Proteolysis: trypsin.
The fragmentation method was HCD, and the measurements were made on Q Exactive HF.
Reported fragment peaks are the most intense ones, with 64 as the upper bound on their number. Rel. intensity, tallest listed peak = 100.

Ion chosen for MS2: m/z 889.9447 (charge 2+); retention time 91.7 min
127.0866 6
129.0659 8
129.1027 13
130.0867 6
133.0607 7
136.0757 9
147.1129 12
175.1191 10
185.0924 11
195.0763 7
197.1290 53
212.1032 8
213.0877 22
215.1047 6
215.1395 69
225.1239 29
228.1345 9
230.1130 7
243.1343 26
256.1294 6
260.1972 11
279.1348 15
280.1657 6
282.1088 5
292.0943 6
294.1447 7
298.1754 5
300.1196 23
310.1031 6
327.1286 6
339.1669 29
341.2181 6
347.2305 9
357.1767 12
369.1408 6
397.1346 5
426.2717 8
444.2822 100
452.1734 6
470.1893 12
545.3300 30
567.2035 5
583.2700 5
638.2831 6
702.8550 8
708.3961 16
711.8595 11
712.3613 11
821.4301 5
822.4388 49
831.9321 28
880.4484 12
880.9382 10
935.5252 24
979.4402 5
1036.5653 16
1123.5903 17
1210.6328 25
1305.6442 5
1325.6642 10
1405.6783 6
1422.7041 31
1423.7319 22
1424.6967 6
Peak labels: 147.11 y1, 260.20 y2, 347.23 y3, 444.28 y4, 545.33 y5, 708.40 y6, 822.44 y7, 935.53 y8, 1036.57 y9, 1123.59 y10, 1210.63 y11, 1325.66 y12, 1422.70 y13, 711.86 y13^2, 243.13 b2, 357.18 b3, 129.10 y1-H2O, 130.09 y1-NH3, 426.27 y4-H2O, 1405.68 y13-NH3, 702.86 y13-H2O^2, 225.12 b2-H2O, 339.17 b3-H2O, 638.28 b6-H2O, 215.14 a2, 880.94 precursor-H2O^2, 185.09 int PS, 212.10 int NP, 213.09 int PD, 228.13 int IN, 280.17 int PSL-H2O, 282.11 int PDS-H2O, 298.18 int PSL, 300.12 int PDS, 327.13 int NPD, 136.08 immonium Y, 712.36 y13^2 iso1
Proposed peptide: EINPDSSTINYTPSLK
Confidence: 99%
Modifications: none
Precursor mass error: +0.8 ppm
Explained intensity: 72%
Neutral mass: 1777.875 Da
Order taken from the database: E1-I2